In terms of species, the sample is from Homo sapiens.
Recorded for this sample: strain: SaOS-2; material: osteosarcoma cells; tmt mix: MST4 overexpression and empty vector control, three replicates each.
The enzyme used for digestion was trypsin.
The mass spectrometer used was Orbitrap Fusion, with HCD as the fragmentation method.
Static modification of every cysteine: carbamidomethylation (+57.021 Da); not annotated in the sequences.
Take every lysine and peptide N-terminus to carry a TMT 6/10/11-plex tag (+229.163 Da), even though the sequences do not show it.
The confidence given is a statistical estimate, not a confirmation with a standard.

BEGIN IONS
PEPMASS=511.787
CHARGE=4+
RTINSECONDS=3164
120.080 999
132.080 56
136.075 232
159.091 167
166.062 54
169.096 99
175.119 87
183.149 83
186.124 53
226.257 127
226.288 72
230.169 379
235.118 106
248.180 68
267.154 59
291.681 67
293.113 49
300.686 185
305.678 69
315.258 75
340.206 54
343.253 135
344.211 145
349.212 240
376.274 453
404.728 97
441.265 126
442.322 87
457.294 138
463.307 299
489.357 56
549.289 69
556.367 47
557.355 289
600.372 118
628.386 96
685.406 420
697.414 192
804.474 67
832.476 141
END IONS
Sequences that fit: {"LVDAGFVWTEPHSK": 0.99}
PTMs: only the fixed ones
Elemental formula: C90[13C]8H148N20[15N]2O25
Monoisotopic mass: 2043.1195 Da
Matched intensity: 66%
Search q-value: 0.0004
Source protein: 60S ribosomal export protein NMD3 (NMD3, Q96D46)
Taxon: Homo sapiens
Order taken from the database: D3-A4, V7-E10
Explained peaks:
- 120.080: F immonium
- 376.274: y1
- 685.406: b5
- 230.169: cleaved tag
- 463.307: y2
- 349.212: y4^2
- 697.414: y4
- 300.686: y3^2
- 159.091: W immonium
- 832.476: b6
- 343.253: b1
- 235.118: PH internal
- 404.728: y5-H2O^2
- 628.386: b4
- 442.322: b2
- 315.258: a1
- 291.681: y3-H2O^2
- 340.206: y4-H2O^2